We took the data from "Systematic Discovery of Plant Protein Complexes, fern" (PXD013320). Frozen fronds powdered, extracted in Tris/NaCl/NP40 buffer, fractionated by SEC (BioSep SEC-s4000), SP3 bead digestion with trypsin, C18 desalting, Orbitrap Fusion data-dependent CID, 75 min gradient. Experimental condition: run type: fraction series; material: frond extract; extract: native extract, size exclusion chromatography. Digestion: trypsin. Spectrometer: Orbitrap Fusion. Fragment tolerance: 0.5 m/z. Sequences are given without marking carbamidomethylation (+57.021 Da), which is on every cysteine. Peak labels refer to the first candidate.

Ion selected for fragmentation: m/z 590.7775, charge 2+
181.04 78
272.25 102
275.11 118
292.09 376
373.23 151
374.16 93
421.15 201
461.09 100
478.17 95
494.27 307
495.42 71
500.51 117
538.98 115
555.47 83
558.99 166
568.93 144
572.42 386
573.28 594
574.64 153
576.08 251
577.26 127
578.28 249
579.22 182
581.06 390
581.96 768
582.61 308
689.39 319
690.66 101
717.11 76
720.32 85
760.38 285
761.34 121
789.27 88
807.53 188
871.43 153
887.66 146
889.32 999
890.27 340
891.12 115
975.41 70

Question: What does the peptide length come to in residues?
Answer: 10 residues in total.

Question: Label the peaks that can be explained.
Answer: y8+ 889.32 | p-H2O++ 581.96 | b2+ 292.09 | y8+ iso1 890.27 | y6+ 689.39 | p-NH3++ 582.61 | y7+ 760.38 | y5+ 576.08 | b3+ 421.15 | y8-H2O+ 871.43 | y5+ iso1 577.26 | y7+ iso1 761.34 | y2+ or b2-NH3+ 275.11 | y4+ 461.09 | b6+ 720.32

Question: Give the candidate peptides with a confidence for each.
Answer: YQEALDDAQK (0.99)

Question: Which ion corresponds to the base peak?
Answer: The peak at m/z 889.32 is the ion y8+, which here means the last 8 residues (EALDDAQK), charge 1+.